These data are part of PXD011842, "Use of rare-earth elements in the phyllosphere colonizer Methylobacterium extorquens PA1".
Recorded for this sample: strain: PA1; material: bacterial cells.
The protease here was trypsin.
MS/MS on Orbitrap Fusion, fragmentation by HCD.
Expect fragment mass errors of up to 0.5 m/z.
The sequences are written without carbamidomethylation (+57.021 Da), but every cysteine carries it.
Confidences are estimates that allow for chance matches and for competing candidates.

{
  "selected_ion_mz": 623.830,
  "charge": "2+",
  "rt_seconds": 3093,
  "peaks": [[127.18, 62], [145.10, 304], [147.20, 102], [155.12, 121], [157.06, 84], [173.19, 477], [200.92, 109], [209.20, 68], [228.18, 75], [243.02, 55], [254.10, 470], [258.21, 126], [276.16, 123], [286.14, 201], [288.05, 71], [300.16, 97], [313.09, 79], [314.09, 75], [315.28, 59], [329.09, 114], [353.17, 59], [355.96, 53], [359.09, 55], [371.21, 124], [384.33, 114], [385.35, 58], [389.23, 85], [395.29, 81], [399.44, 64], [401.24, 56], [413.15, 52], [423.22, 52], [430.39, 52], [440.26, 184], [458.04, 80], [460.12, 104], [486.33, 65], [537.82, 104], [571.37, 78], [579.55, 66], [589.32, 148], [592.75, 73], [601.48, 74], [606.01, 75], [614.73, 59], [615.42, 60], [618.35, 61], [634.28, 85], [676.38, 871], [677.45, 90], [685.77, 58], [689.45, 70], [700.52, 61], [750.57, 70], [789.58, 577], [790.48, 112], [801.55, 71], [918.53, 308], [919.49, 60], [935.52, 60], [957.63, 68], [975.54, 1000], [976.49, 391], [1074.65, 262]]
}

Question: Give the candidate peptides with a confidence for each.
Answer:
* ATVGEISEALEK (firm)

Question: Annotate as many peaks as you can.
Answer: y9 = 975.54 | y6 = 676.38 | y7 = 789.58 | b2 = 173.19 | b3-H2O = 254.10 | y9 isotope = 976.49 | y8 = 918.53 | a2 = 145.10 | y10 = 1074.65 | b5-H2O = 440.26 | y5 = 589.32 | y2-H2O = 258.21 | y3-H2O = 371.21 | y2 = 276.16 | b2-H2O = 155.12 | b4 = 329.09 | y7 isotope = 790.48 | y8++ or y4 = 460.12 | y10++ = 537.82 | y1 = 147.20 | y6 isotope = 677.45 | y3 = 389.23 | y7++ = 395.29 | y9-H2O = 957.63 | y8 isotope = 919.49 | a5 = 430.39

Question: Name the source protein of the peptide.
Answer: Methylmalonyl-CoA mutase (scpA, A0AAX3WGS6), residues 528 to 539; number of other genes with the same peptide: 3.